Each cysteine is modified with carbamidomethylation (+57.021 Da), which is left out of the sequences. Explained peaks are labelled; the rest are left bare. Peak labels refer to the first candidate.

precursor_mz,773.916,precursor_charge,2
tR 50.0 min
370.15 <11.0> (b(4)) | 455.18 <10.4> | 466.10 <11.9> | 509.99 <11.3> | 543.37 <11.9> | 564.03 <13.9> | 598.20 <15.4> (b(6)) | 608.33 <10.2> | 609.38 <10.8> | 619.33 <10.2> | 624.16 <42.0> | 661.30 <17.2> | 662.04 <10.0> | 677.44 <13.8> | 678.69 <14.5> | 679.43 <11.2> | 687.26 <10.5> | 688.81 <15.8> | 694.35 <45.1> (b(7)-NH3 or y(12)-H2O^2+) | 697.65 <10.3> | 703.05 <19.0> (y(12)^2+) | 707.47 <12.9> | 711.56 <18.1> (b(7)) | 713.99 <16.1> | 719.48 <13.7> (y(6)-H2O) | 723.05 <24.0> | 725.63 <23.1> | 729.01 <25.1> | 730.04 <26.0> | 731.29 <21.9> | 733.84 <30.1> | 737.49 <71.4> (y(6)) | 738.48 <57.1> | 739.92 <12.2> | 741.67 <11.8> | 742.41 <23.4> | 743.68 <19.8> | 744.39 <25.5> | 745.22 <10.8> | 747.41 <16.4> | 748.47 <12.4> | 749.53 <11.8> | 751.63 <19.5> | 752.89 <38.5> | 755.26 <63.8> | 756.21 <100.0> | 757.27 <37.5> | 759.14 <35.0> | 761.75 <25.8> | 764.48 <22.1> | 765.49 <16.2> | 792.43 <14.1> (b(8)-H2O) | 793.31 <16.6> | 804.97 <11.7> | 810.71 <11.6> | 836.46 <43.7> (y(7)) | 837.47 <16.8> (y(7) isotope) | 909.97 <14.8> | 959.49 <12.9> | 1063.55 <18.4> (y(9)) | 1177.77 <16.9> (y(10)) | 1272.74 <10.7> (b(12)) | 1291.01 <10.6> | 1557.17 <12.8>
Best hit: AANLNNLVVEAYQK (prob. 80%); or AANLNNLVIDAYQK (prob. 10%)
The fragments do not clearly separate these candidates.

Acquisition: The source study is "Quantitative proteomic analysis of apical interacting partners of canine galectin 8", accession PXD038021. This one is from Canis lupus familiaris. Recorded for this sample: treatment: GST-galectin 8 pull-down; extract: apical biotinylation and two-step affinity purification. Protease used: trypsin. Spectra were acquired by CID fragmentation; the instrument was LTQ Orbitrap Elite. Fragment tolerance: 0.5 m/z.